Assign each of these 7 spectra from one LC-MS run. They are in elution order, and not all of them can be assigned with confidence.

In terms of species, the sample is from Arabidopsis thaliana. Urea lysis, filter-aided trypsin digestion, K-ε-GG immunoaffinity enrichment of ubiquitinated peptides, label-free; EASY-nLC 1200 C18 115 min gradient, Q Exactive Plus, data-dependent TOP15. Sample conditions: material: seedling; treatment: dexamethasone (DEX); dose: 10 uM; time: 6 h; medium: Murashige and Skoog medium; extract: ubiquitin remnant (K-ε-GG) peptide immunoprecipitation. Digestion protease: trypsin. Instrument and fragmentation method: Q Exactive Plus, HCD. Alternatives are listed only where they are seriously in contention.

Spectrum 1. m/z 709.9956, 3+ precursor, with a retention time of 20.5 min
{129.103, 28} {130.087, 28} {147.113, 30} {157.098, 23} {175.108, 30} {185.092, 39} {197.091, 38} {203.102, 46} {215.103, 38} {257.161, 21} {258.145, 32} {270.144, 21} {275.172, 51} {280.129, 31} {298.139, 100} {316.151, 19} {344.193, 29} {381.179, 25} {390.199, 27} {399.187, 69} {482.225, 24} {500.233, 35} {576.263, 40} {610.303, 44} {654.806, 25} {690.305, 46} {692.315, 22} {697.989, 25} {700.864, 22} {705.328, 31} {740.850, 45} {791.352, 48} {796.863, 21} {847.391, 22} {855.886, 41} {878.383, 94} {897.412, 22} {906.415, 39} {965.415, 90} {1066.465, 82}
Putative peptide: no peptide assigned
Observed mass: 2126.965 Da

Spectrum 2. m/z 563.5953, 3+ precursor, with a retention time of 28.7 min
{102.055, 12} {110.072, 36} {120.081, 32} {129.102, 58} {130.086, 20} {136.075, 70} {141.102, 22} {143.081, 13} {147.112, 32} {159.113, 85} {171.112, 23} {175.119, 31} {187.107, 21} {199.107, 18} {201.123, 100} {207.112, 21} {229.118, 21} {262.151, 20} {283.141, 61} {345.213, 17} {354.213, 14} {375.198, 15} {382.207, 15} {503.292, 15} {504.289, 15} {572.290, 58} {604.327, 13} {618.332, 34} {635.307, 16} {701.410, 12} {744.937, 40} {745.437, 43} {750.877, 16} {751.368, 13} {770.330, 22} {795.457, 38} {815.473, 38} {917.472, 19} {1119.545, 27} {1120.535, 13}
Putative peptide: DLSDDPESNK(gg)VAER
How sure: medium, 80%
Observed mass: 1687.764 Da
Assignments: 175.119 y1 +R, 375.198 y3 +AE, 917.472 y7, 572.290 y9++ +PE, 229.118 b2 +DL, 201.123 a2, 102.055 imm. E

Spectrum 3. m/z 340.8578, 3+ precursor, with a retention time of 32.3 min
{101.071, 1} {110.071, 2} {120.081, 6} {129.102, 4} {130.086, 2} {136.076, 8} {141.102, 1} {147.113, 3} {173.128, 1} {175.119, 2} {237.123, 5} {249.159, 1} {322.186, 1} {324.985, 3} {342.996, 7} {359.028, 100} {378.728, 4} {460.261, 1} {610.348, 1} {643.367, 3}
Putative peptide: TYLGRPWK
How sure: fairly high, 90%
Precursor mass error: -3.6 ppm; Matched intensity: 21%; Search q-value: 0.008; Observed mass: 1019.552 Da; Order taken from the database: G4-W7
Assignments: 147.113 y1 +K, 643.367 y5, 322.186 y5++, 378.728 y6++ +L, 460.261 y7++ +Y, 129.102 y1-H2O, 130.086 y1-NH3, 237.123 a2, 136.076 imm. Y

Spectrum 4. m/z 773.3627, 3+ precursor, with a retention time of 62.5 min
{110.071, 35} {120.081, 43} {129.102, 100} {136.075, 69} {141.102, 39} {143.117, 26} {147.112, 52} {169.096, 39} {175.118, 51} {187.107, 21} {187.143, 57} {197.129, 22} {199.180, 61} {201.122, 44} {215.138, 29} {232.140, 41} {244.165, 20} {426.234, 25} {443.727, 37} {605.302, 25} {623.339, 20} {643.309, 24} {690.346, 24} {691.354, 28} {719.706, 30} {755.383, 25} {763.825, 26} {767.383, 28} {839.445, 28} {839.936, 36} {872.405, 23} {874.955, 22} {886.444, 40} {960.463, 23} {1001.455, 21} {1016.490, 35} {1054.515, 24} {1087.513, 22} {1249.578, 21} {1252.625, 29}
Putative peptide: unassigned
Observed mass: 2317.066 Da

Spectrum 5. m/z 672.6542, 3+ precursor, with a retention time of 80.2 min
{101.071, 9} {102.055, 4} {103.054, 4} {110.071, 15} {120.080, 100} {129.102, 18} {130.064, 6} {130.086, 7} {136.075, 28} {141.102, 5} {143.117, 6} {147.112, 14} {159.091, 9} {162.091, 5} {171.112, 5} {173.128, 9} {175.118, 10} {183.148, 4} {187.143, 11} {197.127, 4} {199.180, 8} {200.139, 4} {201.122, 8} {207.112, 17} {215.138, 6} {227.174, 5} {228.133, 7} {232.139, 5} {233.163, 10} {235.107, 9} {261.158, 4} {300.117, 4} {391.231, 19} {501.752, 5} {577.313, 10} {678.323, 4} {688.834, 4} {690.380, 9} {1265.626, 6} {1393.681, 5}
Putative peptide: FSDSSVQSDMK(gg)LWPFK
How sure: fairly high, 90%
Precursor mass error: -2.5 ppm; Matched intensity: 56%; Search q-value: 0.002; Observed mass: 2014.941 Da; Order taken from the database: F1-S2, D3-V6, S8-L12, P14-F15
Assignments: 147.112 y1 +K, 391.231 y3 +PF, 577.313 y4 +W, 1265.626 y9, 1393.681 y10 +Q, 235.107 b2 +FS, 129.102 y1-H2O, 130.086 y1-NH3, 688.834 y10-NH3++, 207.112 a2, 200.139 internal VQ-CO, 228.133 internal VQ, 101.071 imm. Q, 120.080 imm. F, 159.091 imm. W

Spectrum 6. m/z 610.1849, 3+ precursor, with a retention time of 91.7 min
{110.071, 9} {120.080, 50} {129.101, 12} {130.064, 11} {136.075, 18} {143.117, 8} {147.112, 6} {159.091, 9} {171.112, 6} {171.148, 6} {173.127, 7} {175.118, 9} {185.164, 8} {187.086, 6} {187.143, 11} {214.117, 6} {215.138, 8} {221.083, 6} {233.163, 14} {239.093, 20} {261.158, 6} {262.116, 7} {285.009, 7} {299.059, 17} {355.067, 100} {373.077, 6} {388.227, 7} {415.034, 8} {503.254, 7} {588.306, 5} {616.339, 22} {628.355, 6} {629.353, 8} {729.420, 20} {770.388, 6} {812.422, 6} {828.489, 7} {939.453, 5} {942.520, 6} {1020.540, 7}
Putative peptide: unidentified
Observed mass: 1827.533 Da

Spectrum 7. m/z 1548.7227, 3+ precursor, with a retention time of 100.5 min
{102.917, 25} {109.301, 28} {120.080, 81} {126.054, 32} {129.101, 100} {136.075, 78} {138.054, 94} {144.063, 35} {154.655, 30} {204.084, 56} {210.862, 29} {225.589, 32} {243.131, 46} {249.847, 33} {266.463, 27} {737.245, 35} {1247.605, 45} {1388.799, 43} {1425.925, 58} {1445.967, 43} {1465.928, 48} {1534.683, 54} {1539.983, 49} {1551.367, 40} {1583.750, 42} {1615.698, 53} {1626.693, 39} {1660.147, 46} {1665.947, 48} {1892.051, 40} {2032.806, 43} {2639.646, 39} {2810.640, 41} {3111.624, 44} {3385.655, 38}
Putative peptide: not identified
Observed mass: 4643.146 Da